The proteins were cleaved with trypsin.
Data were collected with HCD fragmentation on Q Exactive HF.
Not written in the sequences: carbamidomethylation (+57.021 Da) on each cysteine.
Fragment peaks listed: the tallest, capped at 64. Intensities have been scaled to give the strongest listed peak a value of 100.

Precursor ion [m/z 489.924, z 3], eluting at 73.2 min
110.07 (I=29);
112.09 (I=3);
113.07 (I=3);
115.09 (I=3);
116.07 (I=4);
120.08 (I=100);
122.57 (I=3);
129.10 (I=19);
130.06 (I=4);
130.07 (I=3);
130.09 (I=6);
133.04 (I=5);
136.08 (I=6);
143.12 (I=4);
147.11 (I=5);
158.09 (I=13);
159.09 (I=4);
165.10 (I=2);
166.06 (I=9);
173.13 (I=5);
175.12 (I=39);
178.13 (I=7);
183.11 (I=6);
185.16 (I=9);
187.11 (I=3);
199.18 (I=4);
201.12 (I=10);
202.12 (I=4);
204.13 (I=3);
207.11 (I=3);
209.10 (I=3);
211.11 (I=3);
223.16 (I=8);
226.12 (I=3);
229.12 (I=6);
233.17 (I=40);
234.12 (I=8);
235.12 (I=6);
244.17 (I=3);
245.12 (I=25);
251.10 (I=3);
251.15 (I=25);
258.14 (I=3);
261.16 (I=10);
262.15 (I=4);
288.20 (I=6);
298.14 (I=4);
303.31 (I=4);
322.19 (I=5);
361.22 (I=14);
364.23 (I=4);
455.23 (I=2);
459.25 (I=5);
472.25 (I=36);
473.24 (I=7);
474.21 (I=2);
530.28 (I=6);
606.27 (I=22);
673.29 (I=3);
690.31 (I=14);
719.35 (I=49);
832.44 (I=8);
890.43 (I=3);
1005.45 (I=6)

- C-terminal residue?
  Arginine (R)

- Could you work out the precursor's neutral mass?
  First m/z − 1.00728, then × 3: 1466.750 Da.

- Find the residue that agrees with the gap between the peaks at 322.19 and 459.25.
  They sit 137.06 apart, and that matches histidine (H) (residue mass 137.06).

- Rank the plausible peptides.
  LHIVDTVCAHFR 99%

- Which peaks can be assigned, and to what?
  F immonium at 120.08, y1 at 175.12, H immonium at 110.07, b2 at 251.15, y5 at 690.31, y1-NH3 at 158.09, a2 at 223.16, y8 at 1005.45, y4 at 530.28, y3 at 459.25, y2 at 322.19, C(cam) immonium at 133.04, b3 at 364.23, y5-NH3 at 673.29, R-NH3 immonium at 112.09, y7 at 890.43

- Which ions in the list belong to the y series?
  y1, y2, y3, y4, y5, y7 and y8.

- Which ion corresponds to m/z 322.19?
  The identity of the m/z 322.19 peak is y2: the last 2 residues (FR), charge 1+.

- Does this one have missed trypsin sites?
  No missed cleavages.

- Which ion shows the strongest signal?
  The ion F immonium gives the peak at m/z 120.08; it corresponds to the immonium ion of phenylalanine.